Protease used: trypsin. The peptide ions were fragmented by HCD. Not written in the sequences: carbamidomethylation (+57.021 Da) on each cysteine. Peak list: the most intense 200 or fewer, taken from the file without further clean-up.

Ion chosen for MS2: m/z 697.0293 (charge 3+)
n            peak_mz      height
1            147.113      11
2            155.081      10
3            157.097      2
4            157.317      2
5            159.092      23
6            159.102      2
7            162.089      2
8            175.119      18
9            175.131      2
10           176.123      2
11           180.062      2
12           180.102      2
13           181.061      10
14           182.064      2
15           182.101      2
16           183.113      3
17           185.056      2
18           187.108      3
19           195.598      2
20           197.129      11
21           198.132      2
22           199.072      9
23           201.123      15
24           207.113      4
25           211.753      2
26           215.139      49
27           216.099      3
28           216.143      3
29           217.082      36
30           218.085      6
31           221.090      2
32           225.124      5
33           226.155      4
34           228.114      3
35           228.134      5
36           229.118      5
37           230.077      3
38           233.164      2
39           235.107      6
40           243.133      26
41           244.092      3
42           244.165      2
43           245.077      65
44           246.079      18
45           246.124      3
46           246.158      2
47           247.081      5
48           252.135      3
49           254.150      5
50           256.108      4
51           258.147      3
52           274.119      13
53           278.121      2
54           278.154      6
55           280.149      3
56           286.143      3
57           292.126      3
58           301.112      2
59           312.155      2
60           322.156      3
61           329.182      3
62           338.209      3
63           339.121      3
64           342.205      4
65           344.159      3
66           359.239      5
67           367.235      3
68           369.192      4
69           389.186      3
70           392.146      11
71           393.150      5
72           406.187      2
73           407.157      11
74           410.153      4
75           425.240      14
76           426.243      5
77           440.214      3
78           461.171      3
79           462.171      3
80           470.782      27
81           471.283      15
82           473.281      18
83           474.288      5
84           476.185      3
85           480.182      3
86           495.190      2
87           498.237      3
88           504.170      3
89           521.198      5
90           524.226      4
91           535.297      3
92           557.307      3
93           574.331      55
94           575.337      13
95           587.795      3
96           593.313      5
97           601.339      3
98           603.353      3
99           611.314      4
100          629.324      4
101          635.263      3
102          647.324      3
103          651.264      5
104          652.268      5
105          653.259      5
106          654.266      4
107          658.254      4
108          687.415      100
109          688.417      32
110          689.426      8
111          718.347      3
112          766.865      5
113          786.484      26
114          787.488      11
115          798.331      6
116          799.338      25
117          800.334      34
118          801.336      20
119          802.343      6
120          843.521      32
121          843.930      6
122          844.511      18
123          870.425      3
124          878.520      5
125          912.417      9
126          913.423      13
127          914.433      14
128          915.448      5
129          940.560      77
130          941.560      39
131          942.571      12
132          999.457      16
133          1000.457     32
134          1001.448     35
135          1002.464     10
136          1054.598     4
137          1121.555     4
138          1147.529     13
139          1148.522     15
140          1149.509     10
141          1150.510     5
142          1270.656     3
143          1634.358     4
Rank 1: EILSWYGADNPGVLTNLAR (99%)
Chemical formula: C94H145N25O29; Calculated monoisotopic mass: 2088.0640 Da; Matched intensity: 51%; Bond coverage: 11 of 18; Order not shown by the fragments: E1-I2, L3-W5, Y6-D9, P11-G12
Ions assigned: 155.081 internal-PG; 157.097 internal-GV; 159.092 Imm-W; 175.119 y1; 176.123 y1 13C; 183.113 internal-LS-H2O; 201.123 internal-LS; 215.139 a2; 216.099 internal-TN; 216.143 a2 13C; 221.090 internal-YG; 225.124 b2-H2O; 228.134 internal-NL; 230.077 internal-DN; 243.133 b2; 244.092 internal-GAD; 246.124 internal-SW-CO; 246.158 y2; 254.150 internal-PGV; 256.108 internal-SW-H2O; 274.119 internal-SW; 292.126 internal-YGA; 301.112 internal-ADN; 329.182 internal-LTN; 338.209 b3-H2O; 359.239 y3; 367.235 internal-PGVL; 407.157 internal-YGAD; 425.240 b4-H2O; 426.243 b4-H2O 13C; 470.782 y9 2+; 471.283 y9 2+ 13C; 473.281 y4; 474.288 y4 13C; 557.307 y5-NH3; 574.331 y5; 575.337 y5 13C; 611.314 b5-H2O; 629.324 b5; 687.415 y6; 688.417 y6 13C; 689.426 y6 13C2; 786.484 y7; 787.488 y7 13C; 940.560 y9; 941.560 y9 13C; 942.571 y9 13C2; 1054.598 y10; 1149.509 b10; 1150.510 b10 13C